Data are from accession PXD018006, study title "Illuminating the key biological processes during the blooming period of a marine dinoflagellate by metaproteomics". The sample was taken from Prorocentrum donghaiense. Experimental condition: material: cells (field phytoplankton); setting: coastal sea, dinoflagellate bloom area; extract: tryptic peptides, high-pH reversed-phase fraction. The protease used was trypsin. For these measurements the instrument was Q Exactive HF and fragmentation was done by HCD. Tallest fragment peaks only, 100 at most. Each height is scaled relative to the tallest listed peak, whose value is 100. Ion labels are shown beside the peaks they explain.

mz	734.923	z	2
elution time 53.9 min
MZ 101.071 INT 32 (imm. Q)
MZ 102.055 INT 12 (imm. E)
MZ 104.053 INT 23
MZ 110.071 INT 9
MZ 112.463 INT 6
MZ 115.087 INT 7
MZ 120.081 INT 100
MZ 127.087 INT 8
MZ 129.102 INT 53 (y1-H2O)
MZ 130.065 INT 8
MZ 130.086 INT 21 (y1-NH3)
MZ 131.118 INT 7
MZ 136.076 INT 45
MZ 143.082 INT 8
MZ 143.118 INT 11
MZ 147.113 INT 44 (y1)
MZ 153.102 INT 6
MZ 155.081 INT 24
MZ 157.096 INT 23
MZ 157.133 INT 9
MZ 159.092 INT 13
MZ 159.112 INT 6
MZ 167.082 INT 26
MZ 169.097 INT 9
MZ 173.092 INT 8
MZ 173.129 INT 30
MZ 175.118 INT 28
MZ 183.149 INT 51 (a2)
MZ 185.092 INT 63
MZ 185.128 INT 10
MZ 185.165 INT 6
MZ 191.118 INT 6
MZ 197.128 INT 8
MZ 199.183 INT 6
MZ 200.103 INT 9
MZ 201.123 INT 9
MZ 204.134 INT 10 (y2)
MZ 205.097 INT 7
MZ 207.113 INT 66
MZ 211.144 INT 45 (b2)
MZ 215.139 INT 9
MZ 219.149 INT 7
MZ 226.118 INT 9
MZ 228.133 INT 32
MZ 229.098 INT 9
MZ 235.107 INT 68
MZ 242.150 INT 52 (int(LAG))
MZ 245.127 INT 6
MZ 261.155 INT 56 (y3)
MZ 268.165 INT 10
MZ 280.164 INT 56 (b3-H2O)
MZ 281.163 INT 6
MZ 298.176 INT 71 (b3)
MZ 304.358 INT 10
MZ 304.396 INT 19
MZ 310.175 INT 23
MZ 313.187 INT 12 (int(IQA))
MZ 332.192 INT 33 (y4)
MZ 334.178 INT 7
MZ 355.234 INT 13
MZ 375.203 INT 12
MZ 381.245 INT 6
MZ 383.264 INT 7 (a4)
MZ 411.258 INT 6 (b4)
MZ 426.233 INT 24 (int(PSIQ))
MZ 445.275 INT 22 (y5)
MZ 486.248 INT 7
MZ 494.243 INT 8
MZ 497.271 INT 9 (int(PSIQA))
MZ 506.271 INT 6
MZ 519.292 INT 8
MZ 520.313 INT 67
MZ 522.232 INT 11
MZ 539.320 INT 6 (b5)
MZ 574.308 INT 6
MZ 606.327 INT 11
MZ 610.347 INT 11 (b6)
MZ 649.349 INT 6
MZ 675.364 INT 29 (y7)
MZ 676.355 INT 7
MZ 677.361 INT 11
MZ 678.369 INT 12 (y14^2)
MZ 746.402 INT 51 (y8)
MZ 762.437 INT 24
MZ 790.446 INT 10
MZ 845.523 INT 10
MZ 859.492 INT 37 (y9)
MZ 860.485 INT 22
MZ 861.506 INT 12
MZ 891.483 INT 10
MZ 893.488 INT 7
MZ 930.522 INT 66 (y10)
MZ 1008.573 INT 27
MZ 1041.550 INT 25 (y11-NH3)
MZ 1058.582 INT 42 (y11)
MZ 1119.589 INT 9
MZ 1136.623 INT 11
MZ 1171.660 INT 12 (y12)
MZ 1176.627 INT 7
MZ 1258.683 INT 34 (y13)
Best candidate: IPSIQALATELAGGK (high, 99%)
Modified residues: none | Monoisotopic mass: 1467.8297 Da | Intensity explained: 45% | Bond coverage: 13 of 14 | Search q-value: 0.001 | Precursor neutral mass: 1467.831 Da | Order taken from the database: T9-E10